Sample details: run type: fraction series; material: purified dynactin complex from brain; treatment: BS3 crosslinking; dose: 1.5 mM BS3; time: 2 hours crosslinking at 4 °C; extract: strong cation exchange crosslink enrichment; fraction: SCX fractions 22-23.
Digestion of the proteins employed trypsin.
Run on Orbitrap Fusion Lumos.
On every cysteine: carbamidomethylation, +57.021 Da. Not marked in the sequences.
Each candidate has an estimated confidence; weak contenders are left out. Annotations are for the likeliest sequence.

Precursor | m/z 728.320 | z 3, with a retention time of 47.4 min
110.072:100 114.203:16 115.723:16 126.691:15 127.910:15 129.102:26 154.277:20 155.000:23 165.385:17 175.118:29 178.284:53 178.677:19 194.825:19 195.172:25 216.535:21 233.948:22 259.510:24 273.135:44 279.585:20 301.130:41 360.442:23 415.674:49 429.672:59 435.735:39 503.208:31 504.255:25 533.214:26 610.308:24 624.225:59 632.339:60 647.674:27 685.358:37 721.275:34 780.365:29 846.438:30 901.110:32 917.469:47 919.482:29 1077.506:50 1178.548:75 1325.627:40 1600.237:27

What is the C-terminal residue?
R, that is, arginine.

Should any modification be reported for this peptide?
No, none.

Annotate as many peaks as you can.
* 175.118 = y1
* 632.339 = y5
* 846.438 = y7
* 917.469 = y8
* 1077.506 = y9
* 1178.548 = y10
* 1325.627 = y11
* 780.365 = y13++
* 301.130 = b2
* 624.225 = b4
* 721.275 = b5
* 429.672 = b6++
* 503.208 = b7++
* 273.135 = a2
* 110.072 = Imm-H

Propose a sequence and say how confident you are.
HYCYPHFTCAVDTENIR, 99%

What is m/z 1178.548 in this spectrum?
m/z 1178.548 is y10: the last 10 residues (TCAVDTENIR), charge 1+.

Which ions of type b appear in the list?
b2, b4, b5, b6 and b7.

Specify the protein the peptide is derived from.
Guanine nucleotide-binding protein G(s) subunit alpha isoforms short (GNAS, P63092), residues 357 to 373; the same sequence is also encoded elsewhere (other genes: 1).